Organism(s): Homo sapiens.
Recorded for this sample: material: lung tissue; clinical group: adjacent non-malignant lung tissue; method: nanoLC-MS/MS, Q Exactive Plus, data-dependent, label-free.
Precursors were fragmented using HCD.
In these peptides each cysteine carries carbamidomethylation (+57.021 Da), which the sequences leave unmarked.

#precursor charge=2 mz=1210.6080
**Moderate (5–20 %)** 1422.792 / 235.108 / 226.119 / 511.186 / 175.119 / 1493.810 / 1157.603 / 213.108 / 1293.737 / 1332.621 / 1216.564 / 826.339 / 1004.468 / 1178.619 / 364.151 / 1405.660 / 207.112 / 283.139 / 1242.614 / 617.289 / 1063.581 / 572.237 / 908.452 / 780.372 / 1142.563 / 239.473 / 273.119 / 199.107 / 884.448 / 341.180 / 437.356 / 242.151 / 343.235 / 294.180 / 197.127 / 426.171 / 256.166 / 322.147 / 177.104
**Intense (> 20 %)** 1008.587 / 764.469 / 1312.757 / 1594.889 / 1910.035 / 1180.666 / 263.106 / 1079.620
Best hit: AYEM(ox)PAFTAELTAPFPPVGAPVK [confident, 99%]
PTMs: oxidation on M4; Monoisotopic mass: 2419.2134 Da; Mass error: -4.9 ppm; Intensity explained: 60%; Bond coverage: 12 of 22; Source protein: Collagen alpha-1(VIII) chain (COL8A1, P27658); Species: Homo sapiens; Residues the ladder does not order: A1-Y2, P5-F7, P14-F15, P16-A20, P21-K23
Annotated peaks:
* 197.13 = PV internal
* 207.11 = a2
* 226.12 = GAP internal
* 235.11 = b2
* 294.18 = PPV internal
* 343.24 = y3
* 364.15 = b3
* 511.19 = b4
* 617.29 = PAFTAE internal
* 764.47 = y8
* 826.34 = b7
* 1008.59 = y10
* 1079.62 = y11
* 1178.62 = p-CH4SO 2+
* 1180.67 = y12
* 1293.74 = y13
* 1422.79 = y14
* 1493.81 = y15
* 1594.89 = y16
* 1910.04 = y19